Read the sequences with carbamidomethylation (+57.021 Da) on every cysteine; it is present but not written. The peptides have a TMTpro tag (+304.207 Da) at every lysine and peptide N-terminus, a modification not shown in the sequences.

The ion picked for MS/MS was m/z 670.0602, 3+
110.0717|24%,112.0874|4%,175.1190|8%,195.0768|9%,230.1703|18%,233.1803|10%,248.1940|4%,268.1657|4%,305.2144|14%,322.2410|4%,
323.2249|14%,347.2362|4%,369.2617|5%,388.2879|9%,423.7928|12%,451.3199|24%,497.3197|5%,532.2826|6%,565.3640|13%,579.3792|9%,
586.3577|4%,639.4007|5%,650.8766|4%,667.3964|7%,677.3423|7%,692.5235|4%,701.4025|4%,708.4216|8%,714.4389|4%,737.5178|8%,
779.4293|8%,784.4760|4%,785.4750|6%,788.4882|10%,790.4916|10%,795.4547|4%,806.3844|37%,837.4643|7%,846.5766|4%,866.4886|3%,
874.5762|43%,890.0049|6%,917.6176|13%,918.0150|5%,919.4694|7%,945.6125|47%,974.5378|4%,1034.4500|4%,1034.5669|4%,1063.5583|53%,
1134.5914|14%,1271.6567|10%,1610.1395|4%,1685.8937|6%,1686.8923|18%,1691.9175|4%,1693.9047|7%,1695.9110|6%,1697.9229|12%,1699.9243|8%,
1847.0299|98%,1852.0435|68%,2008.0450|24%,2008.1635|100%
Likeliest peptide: KHAPQ[Deamidated]EEQK
Chance of being right: 0.98
Competing matches: n/a
Mass error: +0.8 ppm; Backbone bonds with an ion: 7 of 8; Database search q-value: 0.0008; Taxon: Python bivittatus; Precursor neutral mass: 2007.159 Da
Annotated peaks:
  2008.16 precursor
  1063.56 y6
  945.61 b3
  874.58 b2
  110.07 imm H
  451.32 y1
  1134.59 y7
  305.21 tag ion
  917.62 a3
  1271.66 y8
  579.38 y2
  779.43 b8++
  708.42 y3
  737.52 b1
  837.46 y4
  532.28 y6++
  369.26 b1++
  586.36 b5++
  846.58 a2
  650.88 b6++

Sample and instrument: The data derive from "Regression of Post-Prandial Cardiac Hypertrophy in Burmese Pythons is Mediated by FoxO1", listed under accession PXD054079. Source species: Python bivittatus. The sample: material: heart ventricle tissue; mixed: pooled feeding timepoints (TMT multiplex). The digestion used trypsin. Mass spectrometer: Q Exactive HF-X. The peak lists were processed by MaxQuant, which moves fragments of known charge to their 1+ m/z.